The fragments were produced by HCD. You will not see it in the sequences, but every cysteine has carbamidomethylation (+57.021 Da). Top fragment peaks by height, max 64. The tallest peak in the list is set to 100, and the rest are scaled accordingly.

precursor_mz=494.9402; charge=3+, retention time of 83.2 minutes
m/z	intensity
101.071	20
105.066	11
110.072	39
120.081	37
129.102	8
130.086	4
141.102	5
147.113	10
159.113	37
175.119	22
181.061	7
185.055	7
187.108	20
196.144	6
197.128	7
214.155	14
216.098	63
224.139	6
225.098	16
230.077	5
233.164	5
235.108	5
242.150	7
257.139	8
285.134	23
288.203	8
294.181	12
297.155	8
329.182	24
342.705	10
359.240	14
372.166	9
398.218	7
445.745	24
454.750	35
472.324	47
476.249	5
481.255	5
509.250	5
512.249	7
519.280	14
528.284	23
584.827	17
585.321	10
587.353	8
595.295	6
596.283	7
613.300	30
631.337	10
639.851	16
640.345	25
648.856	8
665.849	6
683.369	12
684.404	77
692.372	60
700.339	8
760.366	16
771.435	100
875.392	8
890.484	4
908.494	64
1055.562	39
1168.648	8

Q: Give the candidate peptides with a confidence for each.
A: VSQIFHSPDLAIR
Assignment confidence: very high, 99%

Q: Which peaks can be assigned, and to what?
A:
  101.071 immonium Q
  110.072 immonium H
  120.081 immonium F
  159.113 a2
  175.119 y1
  187.108 b2
  214.155 int. QI-28
  216.098 int. SQ
  225.098 int. HS
  242.150 int. QI
  257.139 int. FH-28
  285.134 int. FH
  288.203 y2
  294.181 y5^2
  297.155 b3-18
  329.182 int. SQI
  342.705 y6^2
  359.240 y3
  372.166 int. FHS
  398.218 int. IFH
  445.745 y8-18^2
  454.750 y8^2
  472.324 y4
  476.249 int. SQIF
  519.280 y9-18^2
  528.284 y9^2
  584.827 y10^2
  587.353 y5
  639.851 y11-18^2
  640.345 y11-17^2
  648.856 y11^2
  683.369 y12-18^2
  684.404 y6
  692.372 y12^2
  771.435 y7
  890.484 y8-18
  908.494 y8
  1055.562 y9
  1168.648 y10

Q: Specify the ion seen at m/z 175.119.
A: The peak at m/z 175.119 is y1: the last residue (R), charge 1+.

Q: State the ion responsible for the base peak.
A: The m/z 771.435 peak is y7, meaning the last 7 residues (SPDLAIR), charge 1+.

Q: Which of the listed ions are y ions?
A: y1, y2, y3, y4, y5, y6, y7, y8, y9, y10, y11 and y12.

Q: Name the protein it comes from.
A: Plasma protease C1 inhibitor (SERPING1, P05155), residues 221 to 233.